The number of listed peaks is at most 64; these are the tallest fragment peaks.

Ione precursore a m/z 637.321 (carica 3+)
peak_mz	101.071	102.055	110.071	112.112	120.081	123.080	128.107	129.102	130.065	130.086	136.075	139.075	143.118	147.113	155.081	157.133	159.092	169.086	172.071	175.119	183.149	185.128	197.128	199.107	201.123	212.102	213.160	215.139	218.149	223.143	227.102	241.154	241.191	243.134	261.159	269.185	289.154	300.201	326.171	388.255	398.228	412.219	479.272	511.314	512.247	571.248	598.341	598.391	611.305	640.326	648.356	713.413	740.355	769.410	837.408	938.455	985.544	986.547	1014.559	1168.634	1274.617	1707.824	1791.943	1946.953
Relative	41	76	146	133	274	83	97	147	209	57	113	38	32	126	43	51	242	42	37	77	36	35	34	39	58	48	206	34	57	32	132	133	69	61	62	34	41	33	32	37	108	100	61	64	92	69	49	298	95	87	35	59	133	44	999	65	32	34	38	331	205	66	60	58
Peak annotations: 175.12: y1, 512.25: y4, 740.36: y6, 837.41: y7, 938.46: y8, 269.19: b2, 398.23: b3, 511.31: b4, 598.34: b5, 128.11: a1, 241.19: a2, 326.17: internal PEV, 102.06: imm. E, 136.08: imm. Y, 159.09: imm. W
Peptide candidates:
* (ac)-LLELSSTWTPEVSSYR [0.85]
Modified residues: acetylation on the N-terminus; Monoisotopic mass: 1908.9469 Da; Explained intensity: 35%; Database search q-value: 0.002; Neutral mass: 1908.941 Da; Order taken from the database: L1-L2, S6-W8, E11-V12, S13-Y15

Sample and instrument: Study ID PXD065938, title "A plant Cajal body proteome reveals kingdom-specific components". The sample is from Nicotiana benthamiana. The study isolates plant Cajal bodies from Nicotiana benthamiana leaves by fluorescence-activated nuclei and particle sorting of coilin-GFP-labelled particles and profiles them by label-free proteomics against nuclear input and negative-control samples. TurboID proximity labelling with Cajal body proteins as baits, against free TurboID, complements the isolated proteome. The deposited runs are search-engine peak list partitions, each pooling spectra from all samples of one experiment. The sample: material: leaf nuclear fractions and isolated Cajal bodies; extract: fluorescence-activated sorted nuclei and particles, crosslink reversed; method: label-free, Orbitrap Exploris 480, top20 HCD; pooled peak list. The digesting enzyme was trypsin. Peaks come from MaxQuant's processed lists, in which most multiply charged fragments are given as 1+.